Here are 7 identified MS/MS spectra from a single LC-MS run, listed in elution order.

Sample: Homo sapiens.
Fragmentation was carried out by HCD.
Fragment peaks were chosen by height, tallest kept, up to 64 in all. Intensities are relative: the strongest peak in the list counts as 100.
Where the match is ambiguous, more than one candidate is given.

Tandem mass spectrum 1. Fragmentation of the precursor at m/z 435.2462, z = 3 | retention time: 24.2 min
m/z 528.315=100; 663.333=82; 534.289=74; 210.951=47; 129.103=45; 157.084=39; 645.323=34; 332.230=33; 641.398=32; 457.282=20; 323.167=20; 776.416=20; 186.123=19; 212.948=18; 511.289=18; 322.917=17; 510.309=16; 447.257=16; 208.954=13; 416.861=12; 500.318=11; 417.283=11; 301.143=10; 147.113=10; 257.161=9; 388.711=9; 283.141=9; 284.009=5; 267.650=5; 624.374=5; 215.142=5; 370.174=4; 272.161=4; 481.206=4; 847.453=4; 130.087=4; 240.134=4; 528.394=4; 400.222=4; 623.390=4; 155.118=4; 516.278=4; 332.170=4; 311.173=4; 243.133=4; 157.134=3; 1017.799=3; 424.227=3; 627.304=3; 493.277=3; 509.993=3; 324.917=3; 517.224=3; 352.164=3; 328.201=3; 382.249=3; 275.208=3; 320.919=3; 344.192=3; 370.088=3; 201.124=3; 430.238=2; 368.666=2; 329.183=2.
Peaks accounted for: 147.113 y1 | 275.208 y2 | 332.230 y3 | 447.257 y4 | 534.289 y5 | 267.650 y5^2+ | 663.333 y6 | 332.170 y6^2+ | 776.416 y7 | 388.711 y7^2+ | 847.453 y8 | 424.227 y8^2+ | 257.161 b2 | 344.192 b3 | 457.282 b4 | 528.315 b5 | 641.398 b6 | 129.103 y1-H2O | 130.087 y1-NH3 | 516.278 y5-H2O | 645.323 y6-H2O | 323.167 y6-H2O^2+ | 240.134 b2-NH3 | 510.309 b5-H2O | 511.289 b5-NH3 | 623.390 b6-H2O | 624.374 b6-NH3 | 500.318 a5 | 186.123 internal GK | 201.124 internal SL | 215.142 internal IE-CO | 243.133 internal IE | 272.161 internal SLA | 311.173 internal QSL-H2O | 329.183 internal QSL | 400.222 internal QSLA
Peptide call: KQSLAIESDGKK (99%)
Formula: C55H98N16O20

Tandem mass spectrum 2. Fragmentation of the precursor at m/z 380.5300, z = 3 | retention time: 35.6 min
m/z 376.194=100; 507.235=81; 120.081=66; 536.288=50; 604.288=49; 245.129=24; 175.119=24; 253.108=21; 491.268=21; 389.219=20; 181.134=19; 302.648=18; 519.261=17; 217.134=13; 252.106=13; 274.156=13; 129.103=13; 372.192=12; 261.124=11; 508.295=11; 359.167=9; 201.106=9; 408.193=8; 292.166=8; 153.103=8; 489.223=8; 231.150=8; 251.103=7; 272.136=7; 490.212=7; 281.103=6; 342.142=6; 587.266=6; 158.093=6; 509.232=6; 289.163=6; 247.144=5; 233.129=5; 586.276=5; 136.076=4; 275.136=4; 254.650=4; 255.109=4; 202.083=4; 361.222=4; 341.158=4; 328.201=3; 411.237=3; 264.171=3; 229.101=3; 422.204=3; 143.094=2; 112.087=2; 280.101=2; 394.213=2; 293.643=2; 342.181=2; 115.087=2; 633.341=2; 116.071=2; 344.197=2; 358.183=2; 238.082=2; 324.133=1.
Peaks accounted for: 175.119 y1 | 289.163 y2 | 376.194 y3 | 507.235 y4 | 604.288 y5 | 302.648 y5^2+ | 292.166 b2 | 389.219 b3 | 536.288 b4 | 633.341 b5 | 158.093 y1-NH3 | 272.136 y2-NH3 | 358.183 y3-H2O | 359.167 y3-NH3 | 489.223 y4-H2O | 490.212 y4-NH3 | 586.276 y5-H2O | 587.266 y5-NH3 | 293.643 y5-H2O^2+ | 274.156 b2-H2O | 372.192 b3-NH3 | 519.261 b4-NH3 | 264.171 a2 | 361.222 a3 | 508.295 a4 | 201.106 internal PM-CO | 202.083 internal SN | 217.134 internal PF-CO | 229.101 internal PM | 233.129 internal YP-CO | 245.129 internal PF | 261.124 internal YP | 342.181 internal PFP | 408.193 internal YPF | 112.087 imm R-NH3 | 120.081 imm F | 136.076 imm Y
Peptide call: KYPFPMSNR (90%)
Formula: C52H78N14O13S

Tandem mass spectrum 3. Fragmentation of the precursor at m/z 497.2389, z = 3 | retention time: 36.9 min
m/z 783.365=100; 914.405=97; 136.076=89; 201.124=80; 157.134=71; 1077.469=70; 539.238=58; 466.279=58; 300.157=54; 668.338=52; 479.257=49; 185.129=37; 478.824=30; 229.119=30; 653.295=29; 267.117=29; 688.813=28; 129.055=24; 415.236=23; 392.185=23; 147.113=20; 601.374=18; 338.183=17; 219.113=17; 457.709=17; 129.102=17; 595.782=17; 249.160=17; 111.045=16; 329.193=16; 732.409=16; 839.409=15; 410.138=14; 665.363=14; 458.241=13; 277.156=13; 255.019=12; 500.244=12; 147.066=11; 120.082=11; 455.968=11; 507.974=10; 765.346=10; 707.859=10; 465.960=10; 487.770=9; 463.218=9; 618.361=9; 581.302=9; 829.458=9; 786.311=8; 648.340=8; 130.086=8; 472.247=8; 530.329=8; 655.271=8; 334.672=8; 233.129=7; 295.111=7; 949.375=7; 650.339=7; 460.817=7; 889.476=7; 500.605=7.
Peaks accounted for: 147.113 y1 | 466.279 y3 | 581.302 y4 | 668.338 y5 | 334.672 y5^2+ | 783.365 y6 | 392.185 y6^2+ | 914.405 y7 | 457.709 y7^2+ | 1077.469 y8 | 539.238 y8^2+ | 595.782 y9^2+ | 653.295 y10^2+ | 688.813 y11^2+ | 185.129 b2 | 300.157 b3 | 129.102 y1-H2O | 130.086 y1-NH3 | 157.134 a2 | 201.124 internal DI-CO | 229.119 internal DI | 249.160 internal IY-CO | 267.117 internal YM-CO | 277.156 internal IY | 295.111 internal YM | 410.138 internal YMD | 463.218 internal ADIY | 136.076 imm Y
Peptide call: LADIYMDSDYRK (99%)
Formula: C65H100N16O22S

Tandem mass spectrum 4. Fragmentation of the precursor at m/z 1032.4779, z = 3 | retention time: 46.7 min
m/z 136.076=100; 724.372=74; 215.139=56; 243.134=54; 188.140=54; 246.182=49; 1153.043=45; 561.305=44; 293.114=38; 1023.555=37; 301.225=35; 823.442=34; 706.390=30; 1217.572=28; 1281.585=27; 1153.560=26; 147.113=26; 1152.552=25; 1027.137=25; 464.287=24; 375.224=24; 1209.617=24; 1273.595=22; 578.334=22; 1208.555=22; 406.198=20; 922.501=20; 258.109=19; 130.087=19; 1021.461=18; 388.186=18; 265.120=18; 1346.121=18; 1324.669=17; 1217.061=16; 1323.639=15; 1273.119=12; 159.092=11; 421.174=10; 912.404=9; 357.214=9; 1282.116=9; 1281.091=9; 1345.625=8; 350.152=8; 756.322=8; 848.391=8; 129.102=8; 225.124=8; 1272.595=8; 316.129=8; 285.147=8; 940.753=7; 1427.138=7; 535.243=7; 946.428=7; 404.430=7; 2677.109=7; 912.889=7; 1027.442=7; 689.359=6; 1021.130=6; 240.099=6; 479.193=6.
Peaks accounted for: 147.113 y1 | 246.182 y2 | 375.224 y3 | 561.305 y4 | 724.372 y5 | 823.442 y6 | 922.501 y7 | 1023.555 y8 | 1209.617 y10 | 129.102 y1-H2O | 130.087 y1-NH3 | 357.214 y3-H2O | 1208.555 b9-NH3 | 1027.442 b16-H2O^2+ | 388.186 internal ELY-H2O | 406.198 internal ELY | 421.174 internal YEQ | 479.193 internal YWE | 535.243 internal ELYE | 136.076 imm Y | 159.092 imm W
Peptide call: WDQYVKELYEQEC(+57.02)NGETVVYWEVK isolated at M+1 (90%)
Formula: C141H200N32O45S

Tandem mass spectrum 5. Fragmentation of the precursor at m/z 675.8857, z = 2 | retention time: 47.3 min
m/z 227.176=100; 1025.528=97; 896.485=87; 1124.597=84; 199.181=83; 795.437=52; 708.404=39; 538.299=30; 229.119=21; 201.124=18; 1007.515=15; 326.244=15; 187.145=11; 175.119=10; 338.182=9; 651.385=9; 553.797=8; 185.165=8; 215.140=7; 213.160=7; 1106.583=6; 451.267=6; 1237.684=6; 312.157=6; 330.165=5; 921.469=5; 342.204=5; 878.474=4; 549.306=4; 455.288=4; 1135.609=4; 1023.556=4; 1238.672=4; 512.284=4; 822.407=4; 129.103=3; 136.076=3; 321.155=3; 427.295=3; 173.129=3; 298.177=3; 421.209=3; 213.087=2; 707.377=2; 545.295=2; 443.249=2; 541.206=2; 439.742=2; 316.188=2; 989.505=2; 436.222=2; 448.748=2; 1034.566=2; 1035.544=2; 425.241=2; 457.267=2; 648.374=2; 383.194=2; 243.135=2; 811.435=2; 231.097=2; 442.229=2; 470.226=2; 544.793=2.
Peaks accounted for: 175.119 y1 | 338.182 y2 | 451.267 y3 | 538.299 y4 | 651.385 y5 | 708.404 y6 | 795.437 y7 | 896.485 y8 | 448.748 y8^2+ | 1025.528 y9 | 1124.597 y10 | 1237.684 y11 | 227.176 b2 | 326.244 b3 | 455.288 b4 | 321.155 y2-NH3 | 878.474 y8-H2O | 439.742 y8-H2O^2+ | 1007.515 y9-H2O | 1106.583 y10-H2O | 553.797 y10-H2O^2+ | 199.181 a2 | 427.295 a4 | 173.129 internal IS-CO | 185.165 internal LV-CO | 201.124 internal IS | 213.087 internal ET-H2O | 213.160 internal LV | 229.119 internal VE | 231.097 internal ET | 312.157 internal VET-H2O | 330.165 internal VET | 342.204 internal LVE | 443.249 internal LVET | 136.076 imm Y
Peptide call: LLVETSGISIYR (99%)
Formula: C61H103N15O19

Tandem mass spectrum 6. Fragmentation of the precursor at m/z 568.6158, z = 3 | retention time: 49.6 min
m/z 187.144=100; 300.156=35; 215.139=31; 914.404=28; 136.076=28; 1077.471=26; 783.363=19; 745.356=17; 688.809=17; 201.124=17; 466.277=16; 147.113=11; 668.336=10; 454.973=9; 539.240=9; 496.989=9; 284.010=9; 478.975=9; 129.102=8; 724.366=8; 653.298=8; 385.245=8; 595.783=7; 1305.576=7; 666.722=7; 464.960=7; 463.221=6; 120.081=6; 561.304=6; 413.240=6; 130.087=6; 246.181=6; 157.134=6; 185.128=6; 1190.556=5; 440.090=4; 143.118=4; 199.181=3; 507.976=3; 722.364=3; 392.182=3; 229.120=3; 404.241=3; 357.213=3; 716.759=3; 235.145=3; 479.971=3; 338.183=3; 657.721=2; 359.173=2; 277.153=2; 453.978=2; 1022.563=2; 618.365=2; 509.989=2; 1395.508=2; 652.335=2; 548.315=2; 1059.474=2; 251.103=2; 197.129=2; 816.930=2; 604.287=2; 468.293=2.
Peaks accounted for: 147.113 y1 | 466.277 y3 | 668.336 y5 | 783.363 y6 | 392.182 y6^2+ | 914.404 y7 | 1077.471 y8 | 539.240 y8^2+ | 1190.556 y9 | 595.783 y9^2+ | 1305.576 y10 | 653.298 y10^2+ | 688.809 y11^2+ | 745.356 y12^2+ | 215.139 b2 | 129.102 y1-H2O | 130.087 y1-NH3 | 197.129 b2-H2O | 187.144 a2 | 157.134 internal LA-CO | 185.128 internal LA | 201.124 internal DI-CO | 229.120 internal DI | 277.153 internal IY | 300.156 internal LAD | 413.240 internal LLAD | 463.221 internal ADIY | 136.076 imm Y
Peptide call: TLLADIYMDSDYRK (99%)
Formula: C75H118N18O25S

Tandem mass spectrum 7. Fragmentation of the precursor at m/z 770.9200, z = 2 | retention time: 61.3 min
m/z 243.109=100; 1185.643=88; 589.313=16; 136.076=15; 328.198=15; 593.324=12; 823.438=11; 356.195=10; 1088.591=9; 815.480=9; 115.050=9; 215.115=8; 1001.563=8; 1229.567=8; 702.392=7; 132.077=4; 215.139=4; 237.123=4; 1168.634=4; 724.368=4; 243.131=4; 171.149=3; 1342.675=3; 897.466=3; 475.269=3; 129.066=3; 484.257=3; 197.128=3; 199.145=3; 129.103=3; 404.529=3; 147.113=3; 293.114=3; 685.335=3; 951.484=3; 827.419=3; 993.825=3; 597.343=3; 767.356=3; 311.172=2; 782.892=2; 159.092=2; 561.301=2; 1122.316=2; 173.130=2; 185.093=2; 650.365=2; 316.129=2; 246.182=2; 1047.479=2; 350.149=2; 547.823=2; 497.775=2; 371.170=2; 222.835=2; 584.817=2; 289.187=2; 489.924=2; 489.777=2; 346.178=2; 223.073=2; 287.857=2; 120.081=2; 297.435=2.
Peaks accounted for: 147.113 y1 | 289.187 y3 | 475.269 y4 | 589.313 y5 | 702.392 y6 | 815.480 y7 | 1001.563 y8 | 1088.591 y9 | 1185.643 y10 | 593.324 y10^2+ | 115.050 b2 | 243.109 b3 | 356.195 b4 | 129.103 y1-H2O | 584.817 y10-NH3^2+ | 215.115 a3 | 328.198 a4 | 185.093 internal PS | 371.170 internal PSW | 484.257 internal IPSW | 597.343 internal PSWLI | 159.092 imm W
Peptide call: GGQIPSWLINWAAK (99%)
Formula: C73H109N19O18